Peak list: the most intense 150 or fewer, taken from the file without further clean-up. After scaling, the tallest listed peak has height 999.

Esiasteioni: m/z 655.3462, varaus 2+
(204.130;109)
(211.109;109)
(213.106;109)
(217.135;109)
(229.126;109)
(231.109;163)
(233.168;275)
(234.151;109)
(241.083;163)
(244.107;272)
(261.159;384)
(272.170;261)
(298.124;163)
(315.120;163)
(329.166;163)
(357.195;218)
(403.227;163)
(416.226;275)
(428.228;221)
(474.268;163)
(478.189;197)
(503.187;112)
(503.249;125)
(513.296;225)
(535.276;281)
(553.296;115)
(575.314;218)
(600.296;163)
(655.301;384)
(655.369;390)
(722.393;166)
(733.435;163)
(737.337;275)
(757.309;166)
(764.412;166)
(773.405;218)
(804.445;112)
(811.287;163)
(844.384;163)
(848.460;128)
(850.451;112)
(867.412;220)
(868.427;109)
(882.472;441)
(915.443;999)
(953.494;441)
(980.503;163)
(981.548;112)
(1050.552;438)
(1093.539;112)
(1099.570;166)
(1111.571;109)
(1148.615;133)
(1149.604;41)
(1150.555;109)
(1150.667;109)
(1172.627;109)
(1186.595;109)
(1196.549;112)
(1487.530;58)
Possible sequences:
* LGWAAYLASTEK - 90%
Molecular formula: C61H92N14O18 | Calculated monoisotopic mass: 1308.6714 Da | Error: +4.9 ppm | Order not fixed by the main ion series: L1-W3, A5-L7, A8-K12
Labelled peaks: y8 882.472; y9 953.494; y5 535.276; b4 428.228; b3 357.195

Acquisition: The sample was obtained from Oncorhynchus mykiss. Proteins were cut into peptides with trypsin. The instrument in this experiment was TripleTOF 5600.